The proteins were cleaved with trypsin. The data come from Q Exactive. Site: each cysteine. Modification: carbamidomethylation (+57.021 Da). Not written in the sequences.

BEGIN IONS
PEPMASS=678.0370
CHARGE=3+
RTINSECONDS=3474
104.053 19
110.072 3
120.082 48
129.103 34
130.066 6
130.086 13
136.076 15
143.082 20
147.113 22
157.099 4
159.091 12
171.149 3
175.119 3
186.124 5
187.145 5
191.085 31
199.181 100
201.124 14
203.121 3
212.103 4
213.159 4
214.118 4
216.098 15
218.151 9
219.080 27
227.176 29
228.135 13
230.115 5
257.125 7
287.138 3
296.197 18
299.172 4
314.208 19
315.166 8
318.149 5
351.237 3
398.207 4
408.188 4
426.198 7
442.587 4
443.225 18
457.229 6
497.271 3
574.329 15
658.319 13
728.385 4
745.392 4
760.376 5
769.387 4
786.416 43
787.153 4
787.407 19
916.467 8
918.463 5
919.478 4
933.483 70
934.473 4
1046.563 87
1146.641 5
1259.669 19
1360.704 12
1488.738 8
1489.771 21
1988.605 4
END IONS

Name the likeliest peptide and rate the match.
ILSMVGATNVIFPDREAAK (secure, 99%)

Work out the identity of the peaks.
147.113 y1 | 218.151 y2 | 574.329 y5 | 786.416 y7 | 933.483 y8 | 1046.563 y9 | 1259.669 y11 | 1360.704 y12 | 227.176 b2 | 314.208 b3 | 129.103 y1-H2O | 130.086 y1-NH3 | 201.124 y2-NH3 | 769.387 y7-NH3 | 916.467 y8-NH3 | 296.197 b3-H2O | 199.181 a2 | 143.082 internal AA | 157.099 internal VG | 186.124 internal NV-CO | 191.085 internal SM-CO | 212.103 internal GAT-H2O | 213.159 internal VI | 214.118 internal NV | 216.098 internal TN | 219.080 internal SM | 228.135 internal VGA | 230.115 internal GAT | 315.166 internal TNV | 318.149 internal SMV | 104.053 M immonium | 120.082 F immonium